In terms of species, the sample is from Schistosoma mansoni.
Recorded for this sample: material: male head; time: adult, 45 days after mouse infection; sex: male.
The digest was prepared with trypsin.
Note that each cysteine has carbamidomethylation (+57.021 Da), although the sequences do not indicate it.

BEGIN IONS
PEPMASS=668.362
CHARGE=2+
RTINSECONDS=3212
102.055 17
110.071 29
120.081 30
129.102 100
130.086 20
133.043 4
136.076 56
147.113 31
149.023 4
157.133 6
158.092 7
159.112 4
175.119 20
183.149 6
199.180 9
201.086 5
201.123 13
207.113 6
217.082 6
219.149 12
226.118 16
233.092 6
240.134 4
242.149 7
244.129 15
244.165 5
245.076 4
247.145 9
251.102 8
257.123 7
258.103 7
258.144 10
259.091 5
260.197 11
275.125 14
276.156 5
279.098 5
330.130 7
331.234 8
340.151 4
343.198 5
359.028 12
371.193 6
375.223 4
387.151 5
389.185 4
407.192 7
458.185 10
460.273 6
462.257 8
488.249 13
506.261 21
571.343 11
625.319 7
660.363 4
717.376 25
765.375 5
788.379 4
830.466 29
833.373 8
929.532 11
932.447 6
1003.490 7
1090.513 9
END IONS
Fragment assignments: 102.06: immonium E | 129.10: y1-18 | 130.09: y1-17 | 136.08: immonium Y | 147.11: y1 | 242.15: internal-IGA | 251.10: a2 | 260.20: y2 | 279.10: b2 | 330.13: internal-AEE | 331.23: y3 | 343.20: internal-DKV | 371.19: internal-IGAE | 387.15: internal-GAEE | 389.19: b3-18 | 407.19: b3 | 460.27: y4 | 488.25: b4-18 | 506.26: b4 | 660.36: y6 | 717.38: y7 | 830.47: y8 | 929.53: y9
Top candidate: YDKVIGAEEALK (firm, 99%)
Bond coverage: 9 of 11
Observed mass: 1334.709 Da
Order taken from the database: Y1-D2, A7-E8